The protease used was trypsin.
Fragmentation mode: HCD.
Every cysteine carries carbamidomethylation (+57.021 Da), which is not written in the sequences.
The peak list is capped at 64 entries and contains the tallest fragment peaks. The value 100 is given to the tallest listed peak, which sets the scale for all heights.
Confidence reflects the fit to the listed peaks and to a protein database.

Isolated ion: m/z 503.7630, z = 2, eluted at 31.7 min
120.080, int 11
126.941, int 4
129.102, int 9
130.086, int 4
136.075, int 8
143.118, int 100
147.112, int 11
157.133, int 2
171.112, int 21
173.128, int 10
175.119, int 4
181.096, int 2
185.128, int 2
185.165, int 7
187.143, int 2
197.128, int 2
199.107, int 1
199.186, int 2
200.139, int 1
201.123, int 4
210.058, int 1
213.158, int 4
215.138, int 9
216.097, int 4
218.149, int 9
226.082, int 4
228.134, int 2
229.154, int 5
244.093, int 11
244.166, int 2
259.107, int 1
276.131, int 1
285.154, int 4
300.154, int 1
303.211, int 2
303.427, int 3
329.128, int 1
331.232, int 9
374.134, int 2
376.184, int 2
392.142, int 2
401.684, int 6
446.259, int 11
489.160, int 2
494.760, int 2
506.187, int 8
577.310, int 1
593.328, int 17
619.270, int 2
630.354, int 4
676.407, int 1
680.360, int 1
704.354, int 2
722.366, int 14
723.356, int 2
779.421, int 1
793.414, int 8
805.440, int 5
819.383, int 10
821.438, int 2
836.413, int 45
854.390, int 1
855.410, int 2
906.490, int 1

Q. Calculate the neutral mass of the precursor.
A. In daltons, 1005.511, from (m/z − 1.00728) × 2.

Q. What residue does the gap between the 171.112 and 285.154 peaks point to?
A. The residue matching the gap of 114.042 is asparagine (N), residue mass 114.043.

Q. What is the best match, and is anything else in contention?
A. GINEFDLAK (confidence 99%)

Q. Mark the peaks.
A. 143.118 a2, 836.413 y7, 171.112 b2, 593.328 y5, 722.366 y6, 244.093 internal NE, 120.080 F immonium, 147.112 y1, 446.259 y4, 819.383 y7-17, 331.232 y3, 129.102 y1-18, 218.149 y2, 506.187 internal NEFD, 130.086 y1-17, 216.097 internal NE-28, 201.123 y2-17, 226.082 internal NE-18, 285.154 b3, 228.134 internal IN, 374.134 internal EFD-18, 704.354 y6-18, 376.184 internal FDL, 157.133 internal LA-28, 392.142 internal EFD, 494.760 p-18^2, 185.128 internal LA, 200.139 y2-18, 300.154 internal DLA

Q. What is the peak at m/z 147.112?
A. m/z 147.112 is identified as y1, representing the last residue (K), charge 1+.

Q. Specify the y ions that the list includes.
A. y1, y2, y3, y4, y5, y6 and y7.

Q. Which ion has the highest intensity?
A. mz=143.118; ion=a2; description=the first 2 residues (GI), charge 1+, minus CO

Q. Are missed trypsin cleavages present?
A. None present.